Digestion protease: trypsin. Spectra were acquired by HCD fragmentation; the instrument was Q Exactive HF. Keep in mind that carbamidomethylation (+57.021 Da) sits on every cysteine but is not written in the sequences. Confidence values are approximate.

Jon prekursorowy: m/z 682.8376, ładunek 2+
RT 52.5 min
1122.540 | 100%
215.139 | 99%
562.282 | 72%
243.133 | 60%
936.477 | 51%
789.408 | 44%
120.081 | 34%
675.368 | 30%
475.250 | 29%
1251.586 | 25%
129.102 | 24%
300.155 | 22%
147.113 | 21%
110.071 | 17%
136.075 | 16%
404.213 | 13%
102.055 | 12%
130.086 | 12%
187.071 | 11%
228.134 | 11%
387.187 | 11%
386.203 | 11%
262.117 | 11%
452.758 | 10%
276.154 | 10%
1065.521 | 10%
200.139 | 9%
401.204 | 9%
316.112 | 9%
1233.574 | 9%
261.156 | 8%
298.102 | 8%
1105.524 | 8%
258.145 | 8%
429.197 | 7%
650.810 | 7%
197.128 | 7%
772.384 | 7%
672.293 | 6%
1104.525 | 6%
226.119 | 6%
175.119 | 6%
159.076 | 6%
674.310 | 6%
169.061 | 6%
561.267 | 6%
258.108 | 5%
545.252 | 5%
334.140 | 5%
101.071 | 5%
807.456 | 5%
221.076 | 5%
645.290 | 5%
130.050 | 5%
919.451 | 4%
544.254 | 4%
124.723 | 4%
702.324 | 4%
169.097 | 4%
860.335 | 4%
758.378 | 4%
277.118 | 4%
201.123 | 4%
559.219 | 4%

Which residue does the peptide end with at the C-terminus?
Lysine [K].

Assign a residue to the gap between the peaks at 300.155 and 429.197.
Gap 129.042: glutamate (E), residue mass 129.043.

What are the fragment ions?
101.07 [immonium Q], 102.06 [immonium E], 120.08 [immonium F], 129.10 [y1-H2O], 130.09 [y1-NH3], 147.11 [y1], 159.08 [int(SA)], 169.06 [int(EG-H2O)], 187.07 [int(EG)], 200.14 [int(NL-CO)], 201.12 [int(LS)], 215.14 [a2], 228.13 [int(NL)], 243.13 [b2], 258.11 [int(QE)], 258.15 [y2-H2O], 262.12 [int(FN)], 276.15 [y2], 277.12 [int(EF)], 298.10 [int(EGE-H2O)], 300.16 [b3], 316.11 [int(EGE)], 334.14 [int(GEF)], 386.20 [y3-H2O], 387.19 [y3-NH3], 401.20 [a4], 404.21 [y3], 429.20 [b4], 475.25 [y4], 545.25 [y5-NH3], 562.28 [y5], 672.29 [b6-H2O], 675.37 [y6], 772.38 [y7-NH3], 789.41 [y7], 919.45 [y8-NH3], 936.48 [y8], 1065.52 [y9], 1104.53 [y10-H2O], 1105.52 [y10-NH3], 1122.54 [y10], 1233.57 [y11-H2O], 1251.59 [y11]

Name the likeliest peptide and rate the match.
IEGEFNLSAQEK, probability 99%